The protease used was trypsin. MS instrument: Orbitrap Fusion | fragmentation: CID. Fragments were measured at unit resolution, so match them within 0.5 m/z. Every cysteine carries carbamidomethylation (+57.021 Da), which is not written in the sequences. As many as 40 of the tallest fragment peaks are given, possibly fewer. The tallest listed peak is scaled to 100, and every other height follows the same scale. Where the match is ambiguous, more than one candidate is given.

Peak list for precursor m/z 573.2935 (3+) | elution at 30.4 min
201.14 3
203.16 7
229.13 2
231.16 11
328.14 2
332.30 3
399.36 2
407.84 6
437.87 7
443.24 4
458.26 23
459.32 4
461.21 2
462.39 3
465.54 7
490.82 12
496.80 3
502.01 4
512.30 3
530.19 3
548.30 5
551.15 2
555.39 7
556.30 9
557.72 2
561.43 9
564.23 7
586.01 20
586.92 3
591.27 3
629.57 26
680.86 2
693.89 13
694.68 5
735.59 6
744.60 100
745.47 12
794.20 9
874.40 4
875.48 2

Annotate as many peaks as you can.
591.27 y5
874.40 y8 +PSV
437.87 y8 2+
502.01 y9 2+ +K
586.01 y11 2+ +PA
629.57 y12 2+ +S
744.60 y14 2+ +TE
794.20 y15 2+ +V
231.16 b2 +MV
332.30 b3 +T
461.21 b4 +E
548.30 b5 +S
564.23 b11 2+
490.82 y14-H2O 3+
443.24 b4-H2O
203.16 a2
875.48 y8 M+1

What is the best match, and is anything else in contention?
MVTESPAKPSVEEASR
Conf.: confident